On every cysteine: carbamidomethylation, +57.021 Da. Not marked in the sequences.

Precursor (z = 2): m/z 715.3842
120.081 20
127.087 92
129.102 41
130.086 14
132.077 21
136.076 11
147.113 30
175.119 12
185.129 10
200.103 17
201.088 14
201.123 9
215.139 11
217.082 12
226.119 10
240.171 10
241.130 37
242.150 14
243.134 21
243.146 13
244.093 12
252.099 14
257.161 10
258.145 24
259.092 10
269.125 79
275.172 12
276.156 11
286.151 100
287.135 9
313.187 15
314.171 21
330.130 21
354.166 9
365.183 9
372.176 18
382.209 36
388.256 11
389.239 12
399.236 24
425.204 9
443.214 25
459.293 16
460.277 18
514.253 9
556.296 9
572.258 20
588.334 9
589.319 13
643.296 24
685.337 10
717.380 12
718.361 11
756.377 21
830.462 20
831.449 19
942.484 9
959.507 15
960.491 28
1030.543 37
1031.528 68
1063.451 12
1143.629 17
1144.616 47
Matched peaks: y1 (147.113), y2 (276.156), y3 (389.239), y4 (460.277), y5 (589.319), y6 (718.361), y7 (831.449), y8 (960.491), y9 (1031.528), y10 (1144.616), b2 (286.151), b3 (399.236), y1-H2O (129.102), y1-NH3 (130.086), y2-H2O (258.145), y8-H2O (942.484), b2-NH3 (269.125), b3-NH3 (382.209), internal LAE (314.171), internal EEA (330.130), internal ELE-H2O (354.166), internal ELE (372.176), internal AELE (443.214)
Best candidate: [+43.0058]-NKLAELEEALQ[+0.9840]K 75%; alternatively [+43.0058]-NKLAELEEALQK with an M+1 precursor 25%

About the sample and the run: The biological source of the sample is Homo sapiens. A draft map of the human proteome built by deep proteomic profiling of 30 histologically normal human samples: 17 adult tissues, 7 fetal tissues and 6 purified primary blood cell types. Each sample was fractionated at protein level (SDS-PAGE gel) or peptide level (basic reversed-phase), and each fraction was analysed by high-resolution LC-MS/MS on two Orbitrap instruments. Experimental condition: clinical group: histologically normal; time: adult; material: esophagus; extract: basic reversed-phase peptide fractionation; method: basic reversed-phase fractionation, LTQ Orbitrap Elite; fraction: 04. Protein digestion was performed with trypsin. Peptides were fragmented with HCD.